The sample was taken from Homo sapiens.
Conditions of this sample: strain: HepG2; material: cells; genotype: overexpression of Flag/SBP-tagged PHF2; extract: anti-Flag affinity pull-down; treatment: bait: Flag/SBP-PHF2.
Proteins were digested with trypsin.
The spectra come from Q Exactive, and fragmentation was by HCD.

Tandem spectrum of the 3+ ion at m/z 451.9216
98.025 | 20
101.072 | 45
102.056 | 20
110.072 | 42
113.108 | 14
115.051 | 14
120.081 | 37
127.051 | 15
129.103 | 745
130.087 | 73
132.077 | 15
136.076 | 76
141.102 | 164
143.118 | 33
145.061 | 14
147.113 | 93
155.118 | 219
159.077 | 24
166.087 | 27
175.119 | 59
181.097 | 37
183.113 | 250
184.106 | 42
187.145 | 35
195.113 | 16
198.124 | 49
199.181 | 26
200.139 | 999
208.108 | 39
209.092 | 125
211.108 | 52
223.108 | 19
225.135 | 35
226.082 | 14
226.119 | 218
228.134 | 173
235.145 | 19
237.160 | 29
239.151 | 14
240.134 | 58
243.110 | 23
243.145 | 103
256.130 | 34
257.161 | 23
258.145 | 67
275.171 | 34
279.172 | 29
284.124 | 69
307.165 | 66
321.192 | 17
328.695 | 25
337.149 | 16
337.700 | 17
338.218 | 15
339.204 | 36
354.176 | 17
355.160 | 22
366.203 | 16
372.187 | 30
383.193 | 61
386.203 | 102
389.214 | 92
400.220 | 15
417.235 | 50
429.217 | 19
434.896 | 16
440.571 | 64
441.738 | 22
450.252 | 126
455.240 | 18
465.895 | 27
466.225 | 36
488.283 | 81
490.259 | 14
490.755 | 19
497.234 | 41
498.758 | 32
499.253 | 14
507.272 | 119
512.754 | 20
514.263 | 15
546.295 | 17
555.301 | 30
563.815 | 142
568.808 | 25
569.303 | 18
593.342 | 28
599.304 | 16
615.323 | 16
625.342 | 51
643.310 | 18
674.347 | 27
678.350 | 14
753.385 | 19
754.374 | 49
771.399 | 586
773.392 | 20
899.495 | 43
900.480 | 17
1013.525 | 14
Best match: NILNKPE[Carbamidomethyl]VNQK (prob. 90%)
Mods: carbamidomethylation on E7 | Formula: C58H100N18O19 | Calculated monoisotopic mass: 1352.7412 Da | Explained intensity: 61% | Backbone bonds with an ion: 9 of 10 | Precursor neutral mass: 1352.743 Da | Order not shown by the fragments: N1-I2
Marked peaks: a2 200.139; y1-H2O 129.103; y6 771.399; b2 228.134; y9++ 563.815; y7++ 450.252; y8++ 507.272; internal NK 243.145; y6++ 386.203; y1 147.113; y3 389.214; y4 488.283; y1-NH3 130.087; internal PE[Carbamidomethyl] 284.124; y2-NH3 258.145; internal PE[Carbamidomethyl]V 383.193; b2-NH3 211.108; y6-NH3 754.374; Imm-Q 101.072; y7 899.495; internal PE[Carbamidomethyl]VN 497.234; y2 275.171; internal PE[Carbamidomethyl]-CO 256.130; y8-NH3++ 498.758; y9-NH3++ 555.301; y3-NH3 372.187; y5 674.347; internal NQ 243.110; y2-H2O 257.161; y7-NH3++ 441.738; y6-H2O 753.385; y3++ 195.113